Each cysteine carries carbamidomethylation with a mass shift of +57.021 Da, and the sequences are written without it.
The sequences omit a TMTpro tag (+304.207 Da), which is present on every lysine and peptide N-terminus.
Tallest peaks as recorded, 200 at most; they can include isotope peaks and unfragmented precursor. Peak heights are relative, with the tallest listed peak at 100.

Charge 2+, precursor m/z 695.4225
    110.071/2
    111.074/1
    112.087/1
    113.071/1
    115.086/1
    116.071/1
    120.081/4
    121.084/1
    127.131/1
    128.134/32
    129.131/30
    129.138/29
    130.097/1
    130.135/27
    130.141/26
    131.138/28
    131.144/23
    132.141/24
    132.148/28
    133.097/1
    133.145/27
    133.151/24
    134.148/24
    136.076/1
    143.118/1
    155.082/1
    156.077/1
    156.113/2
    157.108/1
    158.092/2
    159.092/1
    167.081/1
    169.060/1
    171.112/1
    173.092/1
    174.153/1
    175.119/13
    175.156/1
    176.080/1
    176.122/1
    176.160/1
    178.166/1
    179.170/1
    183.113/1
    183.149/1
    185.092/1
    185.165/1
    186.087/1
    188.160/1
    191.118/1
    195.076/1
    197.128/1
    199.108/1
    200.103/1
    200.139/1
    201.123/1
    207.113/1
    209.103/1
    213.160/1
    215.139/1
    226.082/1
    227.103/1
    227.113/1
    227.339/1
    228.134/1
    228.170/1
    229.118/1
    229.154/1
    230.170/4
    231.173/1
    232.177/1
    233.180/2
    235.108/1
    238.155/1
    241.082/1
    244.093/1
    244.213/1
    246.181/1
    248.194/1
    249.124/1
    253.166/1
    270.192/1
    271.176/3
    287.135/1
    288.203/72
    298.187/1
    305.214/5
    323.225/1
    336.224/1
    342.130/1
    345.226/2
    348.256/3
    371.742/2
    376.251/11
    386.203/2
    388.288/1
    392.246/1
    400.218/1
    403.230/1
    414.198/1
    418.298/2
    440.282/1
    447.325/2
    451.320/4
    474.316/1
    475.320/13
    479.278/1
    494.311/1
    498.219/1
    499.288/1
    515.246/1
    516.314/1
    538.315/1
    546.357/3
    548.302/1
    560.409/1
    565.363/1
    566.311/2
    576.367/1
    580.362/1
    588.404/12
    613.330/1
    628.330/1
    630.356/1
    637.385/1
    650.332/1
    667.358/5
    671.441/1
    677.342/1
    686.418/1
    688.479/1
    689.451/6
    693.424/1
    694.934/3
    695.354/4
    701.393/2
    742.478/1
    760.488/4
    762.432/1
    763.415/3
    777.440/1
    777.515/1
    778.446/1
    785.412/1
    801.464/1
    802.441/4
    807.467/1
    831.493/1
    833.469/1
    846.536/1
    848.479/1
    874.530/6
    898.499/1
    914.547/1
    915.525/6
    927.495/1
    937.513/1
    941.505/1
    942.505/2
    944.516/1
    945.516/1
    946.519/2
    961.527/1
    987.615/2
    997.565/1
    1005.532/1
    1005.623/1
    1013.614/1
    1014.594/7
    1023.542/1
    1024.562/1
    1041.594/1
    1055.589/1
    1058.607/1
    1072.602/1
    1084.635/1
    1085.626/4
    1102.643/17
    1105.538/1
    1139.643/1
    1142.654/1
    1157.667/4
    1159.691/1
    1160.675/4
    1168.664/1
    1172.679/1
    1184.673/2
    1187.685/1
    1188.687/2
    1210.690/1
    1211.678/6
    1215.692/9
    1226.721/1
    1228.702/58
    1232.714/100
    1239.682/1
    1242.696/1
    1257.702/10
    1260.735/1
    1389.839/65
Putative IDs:
1. AVITANLDIR	99%
Modified residues: only the fixed ones | Formula: C55[13C]7H109N15[15N]2O18 | Monoisotopic mass: 1388.8312 Da | Matched intensity: 66% | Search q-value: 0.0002 | Stretches of unproven order: none
Annotation: 175.119 = y1+; 288.203 = y2+; 403.230 = y3+; 516.314 = y4+; 630.356 = y5+; 701.393 = y6+; 802.441 = y7+; 915.525 = y8+; 1014.594 = y9+; 376.251 = b1+; 475.320 = b2+; 588.404 = b3+; 689.451 = b4+; 760.488 = b5+; 874.530 = b6+; 987.615 = b7+; 1102.643 = b8+; 157.108 = y1-H2O+; 158.092 = y1-NH3+; 270.192 = y2-H2O+; 271.176 = y2-NH3+; 386.203 = y3-NH3+; 499.288 = y4-NH3+; 613.330 = y5-NH3+; 785.412 = y7-NH3+; 898.499 = y8-NH3+; 997.565 = y9-NH3+; 671.441 = b4-H2O+; 742.478 = b5-H2O+; 1084.635 = b8-H2O+; 348.256 = a1+; 447.325 = a2+; 560.409 = a3+; 846.536 = a6+; 686.418 = prec-H2O++; 1389.839 = prec+; 287.135 = internal TAN; 400.218 = internal ITAN; 414.198 = internal ANLD; 112.087 = imm(R-NH3); 305.214 = tag ion; 127.131 = tag reporter; 128.134 = tag reporter; 129.131 = tag reporter; 129.138 = tag reporter; 130.135 = tag reporter; 130.141 = tag reporter; 131.138 = tag reporter; 131.144 = tag reporter; 132.141 = tag reporter; 132.148 = tag reporter; 133.145 = tag reporter; 133.151 = tag reporter; 134.148 = tag reporter; 176.122 = y1+ iso1

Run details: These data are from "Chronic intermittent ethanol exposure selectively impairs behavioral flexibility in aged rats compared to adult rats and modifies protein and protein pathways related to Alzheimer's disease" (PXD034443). The sample analysed here came from Rattus norvegicus. The sample: material: hippocampus; time: aged (70 weeks old at start); tmt mix: ethanol gavage and water gavage rats; fraction: 7. The enzyme used for digestion was trypsin. Mass spectrometer used: Q Exactive HF.